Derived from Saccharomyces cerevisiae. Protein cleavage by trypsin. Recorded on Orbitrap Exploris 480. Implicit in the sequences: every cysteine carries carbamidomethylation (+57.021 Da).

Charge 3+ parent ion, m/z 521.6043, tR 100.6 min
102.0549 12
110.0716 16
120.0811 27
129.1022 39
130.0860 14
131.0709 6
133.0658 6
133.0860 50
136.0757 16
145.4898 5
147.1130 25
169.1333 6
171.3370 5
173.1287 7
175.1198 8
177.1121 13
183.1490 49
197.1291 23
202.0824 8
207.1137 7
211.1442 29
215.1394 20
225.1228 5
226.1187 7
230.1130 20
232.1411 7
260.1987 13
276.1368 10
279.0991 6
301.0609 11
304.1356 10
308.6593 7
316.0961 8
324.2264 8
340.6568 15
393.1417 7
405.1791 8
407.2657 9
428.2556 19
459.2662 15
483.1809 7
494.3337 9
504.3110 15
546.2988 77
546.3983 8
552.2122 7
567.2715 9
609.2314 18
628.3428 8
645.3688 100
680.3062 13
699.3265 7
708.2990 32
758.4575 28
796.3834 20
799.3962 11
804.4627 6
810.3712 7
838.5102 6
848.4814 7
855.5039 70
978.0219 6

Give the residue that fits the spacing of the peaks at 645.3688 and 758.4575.
It works out to 113.0887, which fits leucine or isoleucine (L/I) (residue mass 113.0841).

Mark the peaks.
102.0549 [immonium E] | 120.0811 [immonium F] | 169.1333 [internal VP-CO] | 175.1198 [y1] | 197.1291 [internal VP] | 202.0824 [internal SN] | 232.1411 [y2] | 276.1368 [b2] | 405.1791 [b3] | 428.2556 [y8^2+] | 459.2662 [y4] | 546.2988 [y5] | 552.2122 [b4] | 609.2314 [b5] | 628.3428 [y6-NH3] | 645.3688 [y6] | 680.3062 [a6] | 708.2990 [b6] | 758.4575 [y7] | 855.5039 [y8]

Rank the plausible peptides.
FQEM[+15.9949]GVPIVSNIGR (confidence 0.99)
Probably co-isolated: IPLLGPTLEDHTPPEDKPN/4 at m/z 521.52, with 211.1442 [b2] | 230.1130 [y2] | 324.2264 [b3] | 494.3337 [b5] | 699.3265 [y6] | 796.3834 [y7]